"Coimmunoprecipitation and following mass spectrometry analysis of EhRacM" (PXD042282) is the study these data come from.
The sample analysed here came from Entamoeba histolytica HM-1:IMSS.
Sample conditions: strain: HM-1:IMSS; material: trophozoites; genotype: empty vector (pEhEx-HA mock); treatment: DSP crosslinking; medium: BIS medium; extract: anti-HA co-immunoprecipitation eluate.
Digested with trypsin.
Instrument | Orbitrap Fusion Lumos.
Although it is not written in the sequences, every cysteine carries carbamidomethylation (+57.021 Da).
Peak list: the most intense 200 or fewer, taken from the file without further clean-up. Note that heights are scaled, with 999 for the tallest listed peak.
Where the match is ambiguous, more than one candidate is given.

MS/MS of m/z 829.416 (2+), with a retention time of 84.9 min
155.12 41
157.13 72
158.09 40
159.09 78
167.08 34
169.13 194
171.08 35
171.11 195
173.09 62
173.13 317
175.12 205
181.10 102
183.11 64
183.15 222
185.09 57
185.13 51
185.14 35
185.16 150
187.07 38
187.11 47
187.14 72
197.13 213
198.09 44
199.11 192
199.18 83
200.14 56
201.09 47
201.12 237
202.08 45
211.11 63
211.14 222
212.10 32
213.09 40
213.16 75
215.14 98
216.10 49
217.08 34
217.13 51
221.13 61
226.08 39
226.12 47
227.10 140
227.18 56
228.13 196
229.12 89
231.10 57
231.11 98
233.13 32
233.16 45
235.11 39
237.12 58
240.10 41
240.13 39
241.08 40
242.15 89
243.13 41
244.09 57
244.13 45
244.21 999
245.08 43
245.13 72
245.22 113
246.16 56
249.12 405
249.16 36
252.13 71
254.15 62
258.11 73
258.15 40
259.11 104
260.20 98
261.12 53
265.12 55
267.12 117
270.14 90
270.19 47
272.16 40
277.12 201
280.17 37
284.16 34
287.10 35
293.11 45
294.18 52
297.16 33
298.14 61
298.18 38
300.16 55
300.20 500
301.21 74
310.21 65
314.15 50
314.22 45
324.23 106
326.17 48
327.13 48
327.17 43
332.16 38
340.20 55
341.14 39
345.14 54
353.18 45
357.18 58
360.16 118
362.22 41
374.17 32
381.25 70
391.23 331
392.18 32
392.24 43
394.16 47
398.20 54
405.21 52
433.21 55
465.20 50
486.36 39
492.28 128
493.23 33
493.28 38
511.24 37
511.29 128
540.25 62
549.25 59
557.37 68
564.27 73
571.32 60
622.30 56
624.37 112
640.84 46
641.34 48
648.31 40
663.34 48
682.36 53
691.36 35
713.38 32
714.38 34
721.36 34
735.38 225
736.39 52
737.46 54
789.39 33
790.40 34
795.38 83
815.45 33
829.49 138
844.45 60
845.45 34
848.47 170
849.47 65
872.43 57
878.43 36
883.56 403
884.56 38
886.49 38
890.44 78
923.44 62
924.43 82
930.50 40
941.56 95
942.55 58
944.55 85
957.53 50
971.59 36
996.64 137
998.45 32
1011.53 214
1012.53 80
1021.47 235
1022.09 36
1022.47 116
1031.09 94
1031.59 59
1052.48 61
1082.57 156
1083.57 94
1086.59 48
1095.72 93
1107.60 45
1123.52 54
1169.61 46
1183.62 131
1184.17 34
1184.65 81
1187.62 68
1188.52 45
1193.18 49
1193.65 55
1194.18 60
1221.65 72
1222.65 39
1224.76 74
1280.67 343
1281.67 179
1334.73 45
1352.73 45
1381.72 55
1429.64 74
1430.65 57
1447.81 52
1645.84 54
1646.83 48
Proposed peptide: EFTPTAYLGWTPFK
Conf.: very strong, 99%
Modified residues: none
Calculated mass: 1656.8188 Da
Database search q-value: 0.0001
Protein match: Uncharacterized protein (EHI_056250, C4M8R2)
Identified fragments: a2 = 249.12, y11 = 1280.67, y3 = 391.23, y6 = 735.38, y8 = 1011.53, b2 = 277.12, y11 M+1 = 1281.67, y7 = 848.47, y9 = 1082.57, y10 = 1183.62, y4 = 492.28, b3-H2O = 360.16, b2-H2O = 259.11, y9 M+1 = 1083.57, internal-PTA = 270.14, y8 M+1 = 1012.53, Imm-W = 159.09, internal-PTA-H2O = 252.13, y7 M+1 = 849.47, y12 = 1381.72, internal-PTAY = 433.21, internal-TPT = 300.16, y12-H2O²⁺ = 682.36, y6 M+1 = 736.39, y2 = 294.18, internal-AYLG = 405.21, y11²⁺ M+1 = 641.34, y11²⁺ = 640.84, y3 M+1 = 392.24, y4 M+1 = 493.28, y12²⁺ = 691.36
Probable co-eluting peptide: VATYEVIPSAAALILK (2+), giving b2 = 171.11, y2 = 260.20, b3 = 272.16, y4 = 486.36, b5 = 564.27, b6 = 663.34, y9 = 883.56, y10 = 996.64, y12 = 1224.76